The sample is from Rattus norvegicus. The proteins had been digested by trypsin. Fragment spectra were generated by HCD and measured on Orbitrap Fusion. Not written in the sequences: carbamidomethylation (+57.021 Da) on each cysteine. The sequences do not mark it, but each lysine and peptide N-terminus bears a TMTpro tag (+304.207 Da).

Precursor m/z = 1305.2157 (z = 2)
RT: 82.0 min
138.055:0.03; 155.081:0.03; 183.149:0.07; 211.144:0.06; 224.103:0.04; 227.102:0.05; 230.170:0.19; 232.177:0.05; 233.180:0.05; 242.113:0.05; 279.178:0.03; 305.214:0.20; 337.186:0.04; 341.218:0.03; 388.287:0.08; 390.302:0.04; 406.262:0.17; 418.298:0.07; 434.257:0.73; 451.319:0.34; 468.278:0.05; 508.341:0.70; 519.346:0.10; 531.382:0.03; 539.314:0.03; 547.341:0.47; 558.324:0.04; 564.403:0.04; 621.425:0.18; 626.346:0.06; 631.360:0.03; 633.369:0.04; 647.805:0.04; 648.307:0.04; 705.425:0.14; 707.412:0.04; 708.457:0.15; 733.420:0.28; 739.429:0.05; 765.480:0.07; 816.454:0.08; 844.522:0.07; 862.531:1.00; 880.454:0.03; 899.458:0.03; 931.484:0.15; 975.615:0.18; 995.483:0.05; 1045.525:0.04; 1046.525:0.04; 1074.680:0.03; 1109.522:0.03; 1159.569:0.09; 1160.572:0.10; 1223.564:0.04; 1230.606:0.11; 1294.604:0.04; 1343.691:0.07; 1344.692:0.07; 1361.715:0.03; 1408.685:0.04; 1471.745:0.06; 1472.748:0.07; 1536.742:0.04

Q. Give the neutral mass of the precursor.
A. Applying (m/z − 1.00728) × 2 yields 2608.417 Da.

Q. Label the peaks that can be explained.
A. y6 = 862.531, b1 = 434.257, y2 = 508.341, b2 = 547.341, y1 = 451.319, b3 = 733.420, whole tag = 305.214, y3 = 621.425, y7 = 975.615, a1 = 406.262, y4 = 708.457, b5-CH4SO = 931.484, a3 = 705.425, b8-CH4SO = 1230.606, b7-CH4SO+i = 1160.572, a2 = 519.346, b7-CH4SO = 1159.569, b4-CH4SO = 816.454, b10-CH4SO+i = 1472.748, internal LP-CO = 183.149, b9-CH4SO+i = 1344.692, b9-CH4SO = 1343.691, y6-H2O = 844.522, y5 = 765.480, b10-CH4SO = 1471.745, internal LP = 211.144, internal PGS = 242.113, b5 = 995.483, b8 = 1294.604, b6-CH4SO+i = 1046.525, b7 = 1223.564, b6-CH4SO = 1045.525, internal PGS-H2O = 224.103, b6 = 1109.522, internal LQV = 341.218, internal PG = 155.081, b4 = 880.454, y8 = 1074.680

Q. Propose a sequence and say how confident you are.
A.
1) ELWM[+15.9949]DNNALQVLPGSIGK [very high, 99%]

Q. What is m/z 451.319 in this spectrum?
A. What appears at m/z 451.319 is y1, namely the last residue (K), charge 1+.